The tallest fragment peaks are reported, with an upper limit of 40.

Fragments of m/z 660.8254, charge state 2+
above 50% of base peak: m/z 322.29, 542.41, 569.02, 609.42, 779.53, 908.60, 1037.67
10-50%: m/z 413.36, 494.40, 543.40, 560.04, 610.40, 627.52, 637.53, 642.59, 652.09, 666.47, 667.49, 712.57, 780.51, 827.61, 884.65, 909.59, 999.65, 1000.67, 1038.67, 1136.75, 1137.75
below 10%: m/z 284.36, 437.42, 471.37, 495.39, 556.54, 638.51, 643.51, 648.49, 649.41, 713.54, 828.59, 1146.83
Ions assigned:
* 322.29 = y2 +FR
* 437.42 = y3 +D
* 494.40 = y4 +G
* 609.42 = y5 +D
* 666.47 = y6 +G
* 779.53 = y7 +I
* 908.60 = y8 +E
* 1037.67 = y9 +E
* 1136.75 = y10 +V
* 569.02 = y10^2
* 284.36 = b3 +AIV
* 413.36 = b4 +E
* 542.41 = b5 +E
* 712.57 = b7 +IG
* 827.61 = b8 +D
* 884.65 = b9 +G
* 999.65 = b10 +D
* 1146.83 = b11 +F
* 648.49 = y6-18
* 560.04 = y10-18^2
* 637.53 = b6-18
* 627.52 = a6
* 652.09 = parent-18^2
* 495.39 = y4 13C
* 543.40 = b5 13C
* 610.40 = y5 13C
* 638.51 = b6-18 13C
* 713.54 = b7 13C
* 780.51 = y7 13C
* 828.59 = b8 13C
* 909.59 = y8 13C
* 1000.67 = b10 13C
* 1038.67 = y9 13C
* 1137.75 = y10 13C
Best hit: AIVEEIGDGDFR, 0.99
PTMs: none; Monoisotopic mass: 1319.6357 Da; Mass error: +0.4 ppm; Intensity explained: 94%; Backbone bonds with an ion: 10 of 11; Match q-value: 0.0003; Residues whose order the peaks leave open: A1-I2

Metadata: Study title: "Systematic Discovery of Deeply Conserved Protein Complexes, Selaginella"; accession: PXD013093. The sample was taken from Selaginella moellendorffii. The sample was digested using trypsin. The mass spectrometer used for acquisition was Orbitrap Fusion Lumos. The fragment scans are low resolution (about ±0.5 m/z).